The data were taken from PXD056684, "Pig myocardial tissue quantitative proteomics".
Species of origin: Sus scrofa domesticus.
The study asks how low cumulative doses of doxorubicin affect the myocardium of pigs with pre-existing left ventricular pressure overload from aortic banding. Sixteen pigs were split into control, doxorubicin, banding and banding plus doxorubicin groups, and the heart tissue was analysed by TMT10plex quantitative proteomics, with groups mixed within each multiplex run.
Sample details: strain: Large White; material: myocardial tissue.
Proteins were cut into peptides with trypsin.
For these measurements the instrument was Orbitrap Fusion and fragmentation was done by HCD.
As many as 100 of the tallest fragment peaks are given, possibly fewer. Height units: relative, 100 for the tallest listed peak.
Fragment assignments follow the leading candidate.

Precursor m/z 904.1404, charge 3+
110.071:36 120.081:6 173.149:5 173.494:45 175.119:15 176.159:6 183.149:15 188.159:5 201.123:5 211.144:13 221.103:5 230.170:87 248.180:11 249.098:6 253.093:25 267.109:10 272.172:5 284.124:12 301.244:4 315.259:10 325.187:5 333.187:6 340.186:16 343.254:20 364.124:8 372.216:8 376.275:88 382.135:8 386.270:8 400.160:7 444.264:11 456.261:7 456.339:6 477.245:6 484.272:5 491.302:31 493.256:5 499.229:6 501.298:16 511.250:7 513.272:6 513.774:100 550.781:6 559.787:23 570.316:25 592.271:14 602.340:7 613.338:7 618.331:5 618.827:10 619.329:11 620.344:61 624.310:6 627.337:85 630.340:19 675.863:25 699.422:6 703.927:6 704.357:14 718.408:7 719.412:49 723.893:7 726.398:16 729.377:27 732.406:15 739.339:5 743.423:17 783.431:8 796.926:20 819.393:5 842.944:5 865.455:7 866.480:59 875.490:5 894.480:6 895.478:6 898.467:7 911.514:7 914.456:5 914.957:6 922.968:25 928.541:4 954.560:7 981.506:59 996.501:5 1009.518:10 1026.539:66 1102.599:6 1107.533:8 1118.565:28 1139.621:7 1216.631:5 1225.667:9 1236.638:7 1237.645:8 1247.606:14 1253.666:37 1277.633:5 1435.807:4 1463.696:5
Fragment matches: b7(2+) at 513.77 | y1 at 376.28 | whole tag at 230.17 | b9(2+) at 627.34 | b7 at 1026.54 | y3 at 620.34 | y5 at 866.48 | y6 at 981.51 | y4 at 719.41 | b9 at 1253.67 | imm(H) at 110.07 | y2 at 491.30 | y7 at 1118.57 | y10(2+) at 729.38 | b8(2+) at 570.32 | b14(2+) at 922.97 | internal HD at 253.09 | b10(2+) at 675.86 | y7(2+) at 559.79 | b12(2+) at 796.93 | b3 at 630.34 | b4 at 743.42 | b2 at 501.30 | internal ELP at 340.19 | b4-17 at 726.40 | internal LP-28 at 183.15 | b11(2+) at 732.41 | internal PLEHD at 592.27 | y8 at 1247.61 | internal LP at 211.14 | internal PAD at 284.12 | b9-17(2+) iso1 at 619.33 | internal EH at 267.11 | b9-17(2+) at 618.83 | b7-17 at 1009.52 | a9 at 1225.67 | b1 at 386.27 | internal EHD-18 at 364.12 | b9-17 iso1 at 1237.65 | b4(2+) at 372.22 | internal EHD at 382.14 | b9-17 at 1236.64 | b8 at 1139.62 | precursor-17(3+) at 898.47 | internal HDF at 400.16 | b6 at 911.51 | b13(2+) at 865.46 | a3 at 602.34 | internal PADLN at 511.25 | b11-17(2+) at 723.89 | b6(2+) at 456.26 | y7-18(2+) at 550.78 | b14-17(2+) iso1 at 914.96 | internal HDFV at 499.23 | y8(2+) at 624.31 | imm(F) at 120.08 | internal EH-18 at 249.10 | b6-17 iso1 at 895.48 | internal PLEH at 477.25 | b6-17 at 894.48 | b15(2+) at 996.50 | internal PLEHDF at 739.34 | b2-17 at 484.27 | b9-18(2+) at 618.33 | y12(2+) at 842.94 | internal LNP at 325.19 | b14-17(2+) at 914.46
Peptide candidates: {"[+229.1629]-RDELPADLNPLEHDFVEDK[+229.1629]": "very strong"}
Elemental formula: C114[13C]8H190N28[15N]2O39 | Theoretical neutral mass: 2709.4016 Da | Share of listed intensity explained: 83% | Backbone bonds with an ion: 17 of 18 | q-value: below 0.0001